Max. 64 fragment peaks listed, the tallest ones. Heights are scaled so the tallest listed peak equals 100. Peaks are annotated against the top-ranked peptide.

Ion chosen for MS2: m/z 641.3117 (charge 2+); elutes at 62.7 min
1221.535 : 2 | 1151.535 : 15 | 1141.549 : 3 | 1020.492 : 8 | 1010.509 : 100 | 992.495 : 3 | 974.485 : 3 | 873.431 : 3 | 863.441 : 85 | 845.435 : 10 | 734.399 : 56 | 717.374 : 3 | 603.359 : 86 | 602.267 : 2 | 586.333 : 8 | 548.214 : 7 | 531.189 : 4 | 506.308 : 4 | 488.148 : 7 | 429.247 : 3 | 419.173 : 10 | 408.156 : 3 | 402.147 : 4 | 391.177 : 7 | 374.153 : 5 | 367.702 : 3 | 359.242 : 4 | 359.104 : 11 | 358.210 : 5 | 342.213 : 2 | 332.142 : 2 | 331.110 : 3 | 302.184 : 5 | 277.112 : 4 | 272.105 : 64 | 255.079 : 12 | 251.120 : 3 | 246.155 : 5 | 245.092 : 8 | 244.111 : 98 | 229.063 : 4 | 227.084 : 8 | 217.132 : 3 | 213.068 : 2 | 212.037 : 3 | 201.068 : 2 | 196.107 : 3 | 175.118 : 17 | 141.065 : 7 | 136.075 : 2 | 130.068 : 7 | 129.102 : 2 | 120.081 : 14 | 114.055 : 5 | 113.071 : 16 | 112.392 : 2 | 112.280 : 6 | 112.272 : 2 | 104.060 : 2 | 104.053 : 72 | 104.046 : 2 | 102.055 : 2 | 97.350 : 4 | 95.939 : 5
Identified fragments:
E immonium	102.055
M immonium	104.053
a1	113.071
F immonium	120.081
b1	141.065
y1	175.118
a2	244.111
y2	246.155
b2-NH3	255.079
b2	272.105
y5²⁺	302.184
y3-NH3	342.213
internal PFL	358.210
y3	359.242
y6²⁺	367.702
a3	391.177
b3-NH3	402.147
internal MFE	408.156
b3	419.173
internal PFLA	429.247
y4	506.308
b4-NH3	531.189
b4	548.214
y5-NH3	586.333
y5	603.359
y6-NH3	717.374
y6	734.399
y7-H2O	845.435
y7	863.441
y8-H2O	992.495
y8	1010.509
y9	1141.549
Shortlist:
- [Delta:H(2)C(2)]-NMFEMPFLAR 55%
Neutral mass: 1280.609 Da

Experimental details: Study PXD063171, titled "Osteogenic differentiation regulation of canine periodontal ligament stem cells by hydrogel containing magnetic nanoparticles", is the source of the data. Origin (species): Canis lupus lupus. The protease used was trypsin. Acquisition instrument: Q Exactive.